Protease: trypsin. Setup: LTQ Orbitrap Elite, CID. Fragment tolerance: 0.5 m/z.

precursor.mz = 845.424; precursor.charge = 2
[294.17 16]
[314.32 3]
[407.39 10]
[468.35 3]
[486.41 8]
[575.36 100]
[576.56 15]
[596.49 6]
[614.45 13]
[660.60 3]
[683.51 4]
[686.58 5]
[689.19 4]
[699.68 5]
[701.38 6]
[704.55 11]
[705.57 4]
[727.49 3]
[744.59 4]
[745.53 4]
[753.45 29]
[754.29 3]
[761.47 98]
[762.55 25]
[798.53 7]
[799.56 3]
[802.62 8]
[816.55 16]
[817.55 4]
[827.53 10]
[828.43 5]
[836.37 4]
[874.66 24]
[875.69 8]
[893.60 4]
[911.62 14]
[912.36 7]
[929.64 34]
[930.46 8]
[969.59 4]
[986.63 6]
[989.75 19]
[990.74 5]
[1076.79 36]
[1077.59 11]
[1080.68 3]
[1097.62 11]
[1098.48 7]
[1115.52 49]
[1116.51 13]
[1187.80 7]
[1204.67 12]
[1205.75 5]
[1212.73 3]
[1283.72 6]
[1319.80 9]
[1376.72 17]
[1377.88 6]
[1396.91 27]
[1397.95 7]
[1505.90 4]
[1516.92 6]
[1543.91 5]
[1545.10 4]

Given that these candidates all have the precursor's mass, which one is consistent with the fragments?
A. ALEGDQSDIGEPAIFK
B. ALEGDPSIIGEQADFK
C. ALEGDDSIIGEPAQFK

ALEGDQSDIGEPAIFK, labeled A. Ion types: b and y; matched: 27 for A, 12 for B and 12 for C.

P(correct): 0.99
Explained peaks: 294.17 = y2; 314.32 = b3; 407.39 = y3; 468.35 = b5-18; 486.41 = b5; 575.36 = y5; 576.56 = y5 13C; 596.49 = b6-18; 614.45 = b6; 660.60 = y12^2+; 683.51 = b7-18; 686.58 = y6-18; 689.19 = y13^2+; 701.38 = b7; 704.55 = y6; 705.57 = y6 13C; 753.45 = y14^2+; 761.47 = y7; 762.55 = y7 13C; 798.53 = b8-18; 816.55 = b8; 817.55 = b8 13C; 874.66 = y8; 875.69 = y8 13C; 911.62 = b9-18; 929.64 = b9; 930.46 = b9 13C; 969.59 = b10-17; 986.63 = b10; 989.75 = y9; 990.74 = y9 13C; 1076.79 = y10; 1077.59 = y10 13C; 1097.62 = b11-18; 1115.52 = b11; 1116.51 = b11 13C; 1187.80 = y11-17; 1204.67 = y11; 1205.75 = y11 13C; 1212.73 = b12; 1283.72 = b13; 1319.80 = y12; 1376.72 = y13; 1377.88 = y13 13C; 1396.91 = b14; 1397.95 = b14 13C; 1505.90 = y14; 1543.91 = b15; 1545.10 = b15 13C